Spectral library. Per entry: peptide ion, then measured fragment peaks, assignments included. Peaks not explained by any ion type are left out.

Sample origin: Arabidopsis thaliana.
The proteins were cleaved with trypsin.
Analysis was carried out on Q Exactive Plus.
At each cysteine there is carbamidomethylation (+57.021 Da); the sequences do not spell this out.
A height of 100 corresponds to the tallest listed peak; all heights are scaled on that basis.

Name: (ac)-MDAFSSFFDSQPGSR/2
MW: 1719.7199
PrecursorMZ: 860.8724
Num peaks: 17
120.081 53 imm F
174.058 16 b1
175.118 17 y1
235.107 7 int(FS)
289.084 59 b2
332.127 21 a3
360.121 100 b3
399.198 10 y4-NH3
416.224 75 y4
507.189 33 b4
631.313 28 y6
746.339 19 y7
893.407 38 y8
1040.474 23 y9
1127.509 26 y10
1214.542 36 y11
1361.607 12 y12
Probability: 90%

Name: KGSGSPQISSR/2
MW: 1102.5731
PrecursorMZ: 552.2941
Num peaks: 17
84.081 100 imm K-NH3
86.097 7 imm L/I
101.108 10 a1
169.098 7 b2-NH3
175.120 12 y1
186.124 8 b2
226.120 6 int(PQ)
349.185 10 y3
417.210 8 b5
543.292 24 parent-H2O^2+
543.785 18 parent-NH3^2+
687.374 36 y6
774.407 10 y7
831.427 10 y8
918.460 23 y9
957.487 6 y10-H2O
975.486 69 y10
Probability: 99%

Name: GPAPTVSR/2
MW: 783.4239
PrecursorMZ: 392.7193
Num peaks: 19
60.045 4 imm S
70.066 68 imm P
72.082 13 imm V
74.061 9 imm T
112.087 7 imm R-NH3
127.087 53 a2
141.102 6 int(PA-CO)
155.082 100 b2
158.092 8 y1-NH3
169.097 5 int(PA)
175.119 34 y1
198.124 11 a3
226.119 24 b3
280.164 46 y5^2+
361.220 7 y3
462.268 19 y4
541.310 4 y5-H2O
559.321 79 y5
630.358 28 y6
Probability: 99%